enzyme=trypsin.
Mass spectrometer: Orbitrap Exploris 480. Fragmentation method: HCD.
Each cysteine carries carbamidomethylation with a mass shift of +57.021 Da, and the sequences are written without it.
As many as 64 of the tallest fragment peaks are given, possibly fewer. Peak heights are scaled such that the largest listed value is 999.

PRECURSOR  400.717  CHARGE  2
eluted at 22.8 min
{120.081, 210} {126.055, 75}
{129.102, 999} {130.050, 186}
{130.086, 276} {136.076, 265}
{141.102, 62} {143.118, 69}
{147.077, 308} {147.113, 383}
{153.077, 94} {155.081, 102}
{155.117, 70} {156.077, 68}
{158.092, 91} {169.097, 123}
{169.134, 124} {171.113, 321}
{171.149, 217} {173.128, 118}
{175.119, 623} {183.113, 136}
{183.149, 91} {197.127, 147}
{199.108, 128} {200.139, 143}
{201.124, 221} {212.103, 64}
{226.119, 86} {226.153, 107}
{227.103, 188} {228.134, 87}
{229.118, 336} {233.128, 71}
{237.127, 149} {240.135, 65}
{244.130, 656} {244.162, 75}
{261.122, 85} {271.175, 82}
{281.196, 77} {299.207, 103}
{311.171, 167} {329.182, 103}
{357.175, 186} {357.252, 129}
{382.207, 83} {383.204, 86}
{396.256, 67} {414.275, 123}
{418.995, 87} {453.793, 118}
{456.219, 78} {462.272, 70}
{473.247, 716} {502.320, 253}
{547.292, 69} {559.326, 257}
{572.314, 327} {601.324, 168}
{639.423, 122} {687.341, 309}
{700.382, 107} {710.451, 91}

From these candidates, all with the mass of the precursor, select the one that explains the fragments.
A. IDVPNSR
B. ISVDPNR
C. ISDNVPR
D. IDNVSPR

The answer is A, IDVPNSR.

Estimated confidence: high
Peak labels:
mz,ion
175.119,y(1)+
473.247,y(4)+
237.127,y(4)++
572.314,y(5)+
687.341,y(6)+
229.118,b(2)+
158.092,y(1)-NH3+
456.219,y(4)-NH3+
201.124,a(2)+
311.171,int(VPN)